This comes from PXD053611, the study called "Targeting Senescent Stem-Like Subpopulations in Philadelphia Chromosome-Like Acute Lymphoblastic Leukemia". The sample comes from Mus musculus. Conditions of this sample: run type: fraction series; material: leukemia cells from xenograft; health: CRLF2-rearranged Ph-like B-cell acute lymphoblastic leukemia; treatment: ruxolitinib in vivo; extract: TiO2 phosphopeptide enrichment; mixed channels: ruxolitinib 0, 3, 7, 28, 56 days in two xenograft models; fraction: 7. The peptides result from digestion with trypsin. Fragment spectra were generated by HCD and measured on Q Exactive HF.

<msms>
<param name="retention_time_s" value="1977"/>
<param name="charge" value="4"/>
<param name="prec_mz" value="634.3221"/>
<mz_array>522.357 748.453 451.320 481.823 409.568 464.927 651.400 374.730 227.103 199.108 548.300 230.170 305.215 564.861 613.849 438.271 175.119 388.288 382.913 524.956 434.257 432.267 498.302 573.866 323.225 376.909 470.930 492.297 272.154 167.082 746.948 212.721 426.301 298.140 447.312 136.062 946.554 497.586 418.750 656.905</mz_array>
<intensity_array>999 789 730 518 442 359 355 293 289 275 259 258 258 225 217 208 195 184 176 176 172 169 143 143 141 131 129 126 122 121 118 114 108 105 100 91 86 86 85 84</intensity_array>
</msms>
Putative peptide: (tmtpro)-K(tmtpro)RS(ph)PS(ph)PS(ph)PTPEAK(tmtpro) [95%]
PTMs: a TMTpro tag on the N-terminus, a TMTpro tag on K1, phosphorylation on S3, phosphorylation on S5, phosphorylation on S7 and a TMTpro tag on K13 | Elemental formula: C83[13C]21H178N21[15N]6O38P3 | Monoisotopic mass: 2533.2566 Da | Mass error: +1.1 ppm | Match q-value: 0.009 | Neutral mass: 2533.259 Da
Fragment annotation:
199.108  int PT
227.103  int PE
298.140  int PEA
305.215  whole tag
374.730  y4 2+
447.312  b2 2+
451.320  y1
481.823  b3-H3PO4 2+
522.357  y2
613.849  b5-H3PO4 2+
651.400  y3
748.453  y4
946.554  y6